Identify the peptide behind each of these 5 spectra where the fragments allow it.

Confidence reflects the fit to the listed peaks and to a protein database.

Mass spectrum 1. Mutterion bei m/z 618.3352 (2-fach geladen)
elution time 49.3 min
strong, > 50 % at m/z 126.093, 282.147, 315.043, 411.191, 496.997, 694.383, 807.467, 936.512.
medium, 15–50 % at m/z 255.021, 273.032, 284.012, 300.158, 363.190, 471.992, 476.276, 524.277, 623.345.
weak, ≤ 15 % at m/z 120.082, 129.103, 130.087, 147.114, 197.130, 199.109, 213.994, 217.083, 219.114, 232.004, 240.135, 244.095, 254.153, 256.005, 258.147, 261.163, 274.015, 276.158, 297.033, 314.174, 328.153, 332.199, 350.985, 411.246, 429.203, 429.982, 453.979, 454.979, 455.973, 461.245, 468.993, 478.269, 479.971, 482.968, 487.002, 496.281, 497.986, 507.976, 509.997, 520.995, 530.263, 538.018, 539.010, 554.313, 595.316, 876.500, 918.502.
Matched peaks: 282.147 = b2-H2O, 694.383 = y6, 411.191 = b3-H2O, 936.512 = y8, 807.467 = y7, 623.345 = y5, 363.190 = y3, 476.276 = y4, 300.158 = b2, 524.277 = b4-H2O, 595.316 = b5-H2O, 429.203 = b3, 918.502 = y8-H2O, 147.114 = y1, 258.147 = y2-H2O, 129.103 = y1-H2O, 120.082 = imm. F, 276.158 = y2, 332.199 = internal IAF, 130.087 = y1-NH3, 461.245 = internal EIAF, 219.114 = internal AF, 217.083 = internal SE, 314.174 = internal EIA, 261.163 = internal FL
Interpretation: [Acetyl]-EKEIAFLSEK
Confidence: 75%
Alternatives: EK[Acetyl]EIAFLSEK - 25%

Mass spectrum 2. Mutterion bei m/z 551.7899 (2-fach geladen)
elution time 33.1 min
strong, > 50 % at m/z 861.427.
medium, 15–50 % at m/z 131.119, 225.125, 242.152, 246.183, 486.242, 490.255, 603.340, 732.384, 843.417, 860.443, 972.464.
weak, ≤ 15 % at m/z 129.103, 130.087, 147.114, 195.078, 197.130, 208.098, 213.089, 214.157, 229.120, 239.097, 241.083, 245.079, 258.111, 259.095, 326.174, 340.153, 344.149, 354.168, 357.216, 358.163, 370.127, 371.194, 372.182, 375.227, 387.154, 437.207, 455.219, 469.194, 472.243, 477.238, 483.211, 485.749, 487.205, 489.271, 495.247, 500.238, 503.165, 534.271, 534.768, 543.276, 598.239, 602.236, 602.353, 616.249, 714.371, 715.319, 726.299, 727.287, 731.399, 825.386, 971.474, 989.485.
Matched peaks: 861.427 = y7, 242.152 = b2, 972.464 = y8-NH3, 225.125 = b2-NH3, 486.242 = y8-H2O^2, 732.384 = y6, 490.255 = y4, 246.183 = y2, 843.417 = y7-H2O, 603.340 = y5, 147.114 = y1, 375.227 = y3, 357.216 = y3-H2O, 971.474 = y8-H2O, 245.079 = internal N[Deamidated]E, 989.485 = y8, 371.194 = b3, 129.103 = y1-H2O, 358.163 = internal EIN[Deamidated], 487.205 = internal EEIN[Deamidated], 241.083 = internal EE-H2O, 483.211 = b4-NH3, 130.087 = y1-NH3, 214.157 = a2, 714.371 = y6-H2O, 229.120 = internal IN[Deamidated], 258.111 = internal QE, 259.095 = internal EE, 354.168 = b3-NH3, 372.182 = internal EEI, 387.154 = internal QEE, 495.247 = y8^2, 500.238 = b4, 543.276 = precursor-NH3^2, 344.149 = internal N[Deamidated]EV, 472.243 = y4-H2O, 340.153 = internal EIN[Deamidated]-H2O
Interpretation: LQEEIN[Deamidated]EVK
Confidence: 99%
Molecular formula: C47H79N11O19 | Mass error: +9.0 ppm

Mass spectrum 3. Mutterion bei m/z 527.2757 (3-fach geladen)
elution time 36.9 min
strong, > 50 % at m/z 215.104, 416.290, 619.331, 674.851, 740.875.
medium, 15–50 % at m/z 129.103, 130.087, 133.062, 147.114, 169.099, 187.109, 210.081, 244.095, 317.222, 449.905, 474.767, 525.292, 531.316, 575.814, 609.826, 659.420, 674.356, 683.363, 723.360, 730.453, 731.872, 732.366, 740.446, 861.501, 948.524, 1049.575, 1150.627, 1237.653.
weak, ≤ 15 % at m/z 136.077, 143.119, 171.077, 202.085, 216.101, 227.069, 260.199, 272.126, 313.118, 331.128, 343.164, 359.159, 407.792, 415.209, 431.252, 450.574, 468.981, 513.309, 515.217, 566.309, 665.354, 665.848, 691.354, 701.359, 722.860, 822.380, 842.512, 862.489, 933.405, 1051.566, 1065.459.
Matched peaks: 740.875 = y14^2, 674.851 = y13-NH3^2, 619.331 = y12^2, 416.290 = y4, 215.104 = b2, 674.356 = y13-H2O^2, 187.109 = a2, 683.363 = y13^2, 948.524 = y9, 244.095 = internal DQ, 730.453 = y7, 1049.575 = y10, 147.114 = y1, 575.814 = y11^2, 525.292 = y10^2, 861.501 = y8, 732.366 = y14-NH3^2, 129.103 = y1-H2O, 1150.627 = y11, 474.767 = y9^2, 1237.653 = y12, 659.420 = y6, 531.316 = y5, 731.872 = y14-H2O^2, 317.222 = y3, 130.087 = y1-NH3, 216.101 = internal QS, 343.164 = b3, 260.199 = y2, 272.126 = internal DVG, 313.118 = internal DQS-H2O, 431.252 = y8^2, 331.128 = internal DQS, 513.309 = y5-H2O
Interpretation: VDQSTTSMAKDVGLK
Confidence: 99%
Molecular formula: C65H114N18O25S | Mass error: +8.2 ppm

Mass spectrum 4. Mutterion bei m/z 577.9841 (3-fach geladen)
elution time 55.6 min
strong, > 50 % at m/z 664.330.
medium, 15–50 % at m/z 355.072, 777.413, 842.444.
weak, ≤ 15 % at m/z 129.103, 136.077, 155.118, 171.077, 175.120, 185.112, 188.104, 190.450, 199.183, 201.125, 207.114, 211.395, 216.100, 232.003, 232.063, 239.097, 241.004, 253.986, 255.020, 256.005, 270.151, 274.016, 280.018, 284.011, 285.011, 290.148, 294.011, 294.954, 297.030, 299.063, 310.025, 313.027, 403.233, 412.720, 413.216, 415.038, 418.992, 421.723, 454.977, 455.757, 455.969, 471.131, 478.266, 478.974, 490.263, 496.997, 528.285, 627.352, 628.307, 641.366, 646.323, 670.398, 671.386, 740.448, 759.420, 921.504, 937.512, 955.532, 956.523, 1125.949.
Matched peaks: 664.330 = y6, 842.444 = b8, 777.413 = y7, 175.120 = y1, 955.532 = b9, 490.263 = y4, 216.100 = b2, 412.720 = b8-H2O^2, 188.104 = a2, 403.233 = y3, 937.512 = b9-H2O, 413.216 = b8-NH3^2, 421.723 = b8^2, 201.125 = internal TV, 478.266 = b9^2, 646.323 = y6-H2O, 670.398 = b6, 290.148 = y2, 270.151 = b5-H2O^2
Interpretation: NTVKNIGDLLSSSIDR
Confidence: 99%
Molecular formula: C72H126N22O27 | Mass error: +8.2 ppm

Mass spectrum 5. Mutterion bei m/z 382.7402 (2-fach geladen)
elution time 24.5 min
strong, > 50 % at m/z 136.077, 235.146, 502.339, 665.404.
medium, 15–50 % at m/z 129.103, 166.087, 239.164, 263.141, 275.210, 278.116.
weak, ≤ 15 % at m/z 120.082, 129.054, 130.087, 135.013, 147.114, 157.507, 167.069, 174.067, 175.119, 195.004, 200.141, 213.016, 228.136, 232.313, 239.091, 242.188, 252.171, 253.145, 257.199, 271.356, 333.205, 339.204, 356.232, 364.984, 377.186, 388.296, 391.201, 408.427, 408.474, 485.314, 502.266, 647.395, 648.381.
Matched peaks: 665.404 = y5, 502.339 = y4, 235.146 = a2, 136.077 = imm. Y, 129.103 = y1-H2O, 275.210 = y2, 278.116 = internal YN, 263.141 = b2, 242.188 = internal LK, 333.205 = y5^2, 485.314 = y4-NH3, 147.114 = y1, 391.201 = internal YNL, 388.296 = y3, 200.141 = internal NL-CO, 228.136 = internal NL, 648.381 = y5-NH3, 130.087 = y1-NH3, 356.232 = internal NLK, 377.186 = b3, 257.199 = y2-H2O
Interpretation: VYNLKK
Confidence: 99%
Molecular formula: C36H61N9O9 | Mass error: +8.7 ppm

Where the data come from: This sample is of Homo sapiens origin. The sample was digested using trypsin. Peptides were fragmented with HCD.